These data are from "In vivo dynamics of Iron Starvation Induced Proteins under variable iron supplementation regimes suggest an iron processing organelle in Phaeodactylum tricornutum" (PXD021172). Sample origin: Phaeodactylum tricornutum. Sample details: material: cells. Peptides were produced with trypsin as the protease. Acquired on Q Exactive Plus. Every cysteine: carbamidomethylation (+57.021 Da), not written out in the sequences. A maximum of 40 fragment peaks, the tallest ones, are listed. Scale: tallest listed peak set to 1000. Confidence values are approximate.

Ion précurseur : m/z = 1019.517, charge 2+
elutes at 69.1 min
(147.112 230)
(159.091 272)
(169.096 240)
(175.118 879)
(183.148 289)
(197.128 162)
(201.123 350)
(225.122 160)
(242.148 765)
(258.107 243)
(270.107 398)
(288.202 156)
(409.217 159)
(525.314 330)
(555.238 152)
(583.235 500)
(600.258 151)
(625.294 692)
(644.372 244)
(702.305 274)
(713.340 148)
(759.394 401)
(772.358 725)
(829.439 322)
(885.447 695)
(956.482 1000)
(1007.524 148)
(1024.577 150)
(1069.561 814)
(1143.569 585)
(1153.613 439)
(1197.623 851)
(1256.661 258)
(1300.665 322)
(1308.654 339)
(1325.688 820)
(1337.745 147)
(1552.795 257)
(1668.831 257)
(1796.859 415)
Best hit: IQEDNLQQLALFSEYAR (99%)
PTMs: none; Elemental formula: C90H140N24O30; Cleavages seen: 12 of 16; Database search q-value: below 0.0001; Source protein: GB1/RHD3-type G domain-containing protein (PTTT1_LOCUS41176, A0A8J9SD26); Position in protein: 224-240; Taxon: Phaeodactylum tricornutum; Precursor neutral mass: 2037.019 Da; Order not fixed by the main ion series: I1-Q2, E3-D4, S13-E14, Y15-A16
Peak labels:
  175.118 y1
  225.122 b2-NH3
  242.148 b2
  258.107 int. QE
  409.217 y3
  583.235 b5-NH3
  600.258 b5
  625.294 y5
  713.340 b6
  772.358 y6
  885.447 y7
  956.482 y8
  1069.561 y9
  1197.623 y10
  1308.654 y11-NH3
  1325.688 y11
  1552.795 y13
  1796.859 y15